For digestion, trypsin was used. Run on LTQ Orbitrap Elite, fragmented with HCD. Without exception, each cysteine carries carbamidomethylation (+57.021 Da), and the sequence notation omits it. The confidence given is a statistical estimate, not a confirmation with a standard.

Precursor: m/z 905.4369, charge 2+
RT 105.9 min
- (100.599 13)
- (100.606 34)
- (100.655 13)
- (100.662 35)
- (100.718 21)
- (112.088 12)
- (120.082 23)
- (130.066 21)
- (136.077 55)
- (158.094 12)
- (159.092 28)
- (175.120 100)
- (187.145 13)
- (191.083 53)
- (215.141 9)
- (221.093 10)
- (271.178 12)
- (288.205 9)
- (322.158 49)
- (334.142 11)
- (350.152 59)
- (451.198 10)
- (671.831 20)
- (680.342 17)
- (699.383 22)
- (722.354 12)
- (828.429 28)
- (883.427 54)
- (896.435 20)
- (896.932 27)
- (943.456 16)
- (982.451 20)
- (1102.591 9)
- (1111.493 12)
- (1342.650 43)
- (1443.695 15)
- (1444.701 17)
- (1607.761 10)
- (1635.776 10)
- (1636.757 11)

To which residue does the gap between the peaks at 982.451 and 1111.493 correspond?
For a gap of 129.042, the match is glutamate (E), with residue mass 129.043.

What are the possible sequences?
1) YWTPYRDEYFTLR [almost certain, 99%]

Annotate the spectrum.
112.088 -> imm. R-17 | 120.082 -> imm. F | 136.077 -> imm. Y | 158.094 -> y1-17 | 159.092 -> imm. W | 175.120 -> y1 | 187.145 -> TL-28 internal | 215.141 -> TL internal | 271.178 -> y2-17 | 288.205 -> y2 | 322.158 -> a2 | 350.152 -> b2 | 451.198 -> b3 | 671.831 -> y10-17^2+ | 680.342 -> y10^2+ | 699.383 -> y5 | 722.354 -> y11-17^2+ | 828.429 -> y6 | 896.435 -> p-18^2+ | 896.932 -> p-17^2+ | 943.456 -> y7 | 982.451 -> b7 | 1111.493 -> b8 | 1342.650 -> y10-17 | 1443.695 -> y11-17 | 1444.701 -> y11-17 iso1

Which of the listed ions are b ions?
b2, b3, b7 and b8.

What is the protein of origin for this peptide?
NADH dehydrogenase [ubiquinone] 1 alpha subcomplex subunit 1 (CAALFM_C205760CA, Q59T30), residues 83 to 95.

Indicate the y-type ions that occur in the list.
y1, y2, y5, y6, y7 and y10.

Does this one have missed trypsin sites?
1 missed: after R6.